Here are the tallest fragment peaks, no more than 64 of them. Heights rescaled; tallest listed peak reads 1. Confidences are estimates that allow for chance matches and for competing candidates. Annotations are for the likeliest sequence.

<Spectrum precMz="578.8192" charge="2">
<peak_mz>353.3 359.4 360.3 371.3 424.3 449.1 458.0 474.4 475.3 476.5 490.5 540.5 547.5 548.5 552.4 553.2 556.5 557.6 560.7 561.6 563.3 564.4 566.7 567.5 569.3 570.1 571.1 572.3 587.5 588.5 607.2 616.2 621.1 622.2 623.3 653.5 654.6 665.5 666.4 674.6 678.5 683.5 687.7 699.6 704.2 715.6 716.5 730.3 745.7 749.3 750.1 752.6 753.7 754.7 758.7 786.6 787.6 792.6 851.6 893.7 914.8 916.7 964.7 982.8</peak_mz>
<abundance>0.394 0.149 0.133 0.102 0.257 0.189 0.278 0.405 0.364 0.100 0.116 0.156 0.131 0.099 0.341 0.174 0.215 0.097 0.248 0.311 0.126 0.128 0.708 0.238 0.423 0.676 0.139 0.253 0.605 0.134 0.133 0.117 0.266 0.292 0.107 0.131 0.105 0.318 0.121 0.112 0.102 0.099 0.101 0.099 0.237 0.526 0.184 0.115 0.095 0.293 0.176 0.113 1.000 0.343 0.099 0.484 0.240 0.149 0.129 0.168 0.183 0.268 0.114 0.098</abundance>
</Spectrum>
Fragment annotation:
y(3) +ALR	359.4
y(4) +D	474.4
y(5) +L	587.5
y(6) +Q	715.6
y(7) +A	786.6
y(8)^2 +Q	458.0
b(3) +ELQ	371.3
b(6) +AQL	683.5
b(3)-H2O	353.3
b(4)-H2O	424.3
b(5)-H2O	552.4
b(6)-H2O	665.5
b(8)-H2O	851.6
parent-H2O^2	570.1
y(5) iso1	588.5
y(6) iso1	716.5
y(7) iso1	787.6
Leading candidate: ELQAQLDALR [99%]
Formula: C49H85N15O17
Intensity explained: 36%
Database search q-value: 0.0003
Protein: MRH domain-containing protein (SELMODRAFT_162920, D8TCB9)
Residues: 152-161
Measured neutral mass: 1155.624 Da

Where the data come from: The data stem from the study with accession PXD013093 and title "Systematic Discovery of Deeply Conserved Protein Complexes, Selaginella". The specimen is from Selaginella moellendorffii. Conditions of this sample: run type: fraction series; material: green tissue; extract: native protein extract, size exclusion chromatography; fraction: SEC fraction 05. Enzyme used for proteolysis: trypsin. Acquired on Orbitrap Fusion Lumos. Fragments were measured at unit resolution, so match them within 0.5 m/z.